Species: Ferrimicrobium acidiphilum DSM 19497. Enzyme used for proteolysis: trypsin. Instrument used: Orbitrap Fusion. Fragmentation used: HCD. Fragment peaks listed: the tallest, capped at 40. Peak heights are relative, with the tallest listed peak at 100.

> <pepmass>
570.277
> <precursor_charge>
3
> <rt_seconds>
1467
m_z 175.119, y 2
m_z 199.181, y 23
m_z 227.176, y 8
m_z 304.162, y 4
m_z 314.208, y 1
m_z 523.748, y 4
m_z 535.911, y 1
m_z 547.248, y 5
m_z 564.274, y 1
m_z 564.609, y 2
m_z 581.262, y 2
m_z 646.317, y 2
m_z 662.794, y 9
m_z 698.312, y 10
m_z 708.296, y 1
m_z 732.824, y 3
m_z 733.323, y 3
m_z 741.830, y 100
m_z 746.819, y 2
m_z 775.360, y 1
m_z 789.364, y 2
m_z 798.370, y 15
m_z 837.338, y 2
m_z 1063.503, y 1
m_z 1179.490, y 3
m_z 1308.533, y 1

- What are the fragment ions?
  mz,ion
741.830,y13 2+
199.181,a2
798.370,y14 2+
698.312,y12 2+
662.794,y11 2+
227.176,b2
547.248,y5
523.748,y9 2+
304.162,y2
733.323,y13-H2O 2+ isotope
732.824,y13-H2O 2+
789.364,y14-H2O 2+
581.262,y10 2+
646.317,y6
564.609,precursor-H2O 3+ isotope
175.119,y1
775.360,y7
564.274,precursor-H2O 3+
314.208,b3
1063.503,b9

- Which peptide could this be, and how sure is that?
  LLSAYDRDEVGGEER [99%]

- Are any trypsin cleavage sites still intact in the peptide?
  missed=1; after R7.

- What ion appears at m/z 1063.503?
  m/z 1063.503: b9, the first 9 residues (LLSAYDRDE), charge 1+.